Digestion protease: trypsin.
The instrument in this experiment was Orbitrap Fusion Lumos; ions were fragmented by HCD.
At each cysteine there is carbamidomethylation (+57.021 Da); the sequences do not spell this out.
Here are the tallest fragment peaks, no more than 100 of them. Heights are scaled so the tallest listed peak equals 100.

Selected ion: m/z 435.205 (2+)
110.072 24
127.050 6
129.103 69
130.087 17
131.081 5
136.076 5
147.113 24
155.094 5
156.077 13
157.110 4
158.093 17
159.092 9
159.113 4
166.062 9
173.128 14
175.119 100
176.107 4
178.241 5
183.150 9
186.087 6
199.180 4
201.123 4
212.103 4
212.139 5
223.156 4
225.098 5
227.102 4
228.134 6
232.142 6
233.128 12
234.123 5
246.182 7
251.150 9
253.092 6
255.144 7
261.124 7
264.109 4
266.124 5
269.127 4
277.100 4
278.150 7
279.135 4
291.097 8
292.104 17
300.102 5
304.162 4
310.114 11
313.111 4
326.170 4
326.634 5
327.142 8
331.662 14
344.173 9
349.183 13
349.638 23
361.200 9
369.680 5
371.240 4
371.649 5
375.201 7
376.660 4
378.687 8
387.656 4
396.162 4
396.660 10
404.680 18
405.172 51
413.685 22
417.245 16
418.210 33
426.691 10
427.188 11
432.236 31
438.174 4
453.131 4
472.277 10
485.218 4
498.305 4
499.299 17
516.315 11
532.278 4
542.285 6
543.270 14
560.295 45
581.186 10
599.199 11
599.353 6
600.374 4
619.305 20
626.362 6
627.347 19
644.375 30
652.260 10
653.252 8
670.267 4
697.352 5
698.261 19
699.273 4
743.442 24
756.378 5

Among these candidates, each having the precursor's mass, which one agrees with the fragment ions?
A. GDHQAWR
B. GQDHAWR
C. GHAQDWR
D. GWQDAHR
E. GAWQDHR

A

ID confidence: 99%
Assignments: y1+ 175.12, y4+ 560.30, y3+ 432.24, imm(H) 110.07, y1-NH3+ 158.09, b3-H2O+ 292.10, y4-NH3+ 543.27, y5++ 349.18, b3+ 310.11, parent-NH3++ 426.69, y2-NH3+ 344.17, imm(W) 159.09, y2+ 361.20, y4-H2O+ 542.29, y5+ 697.35, y1-H2O+ 157.11, b4+ 438.17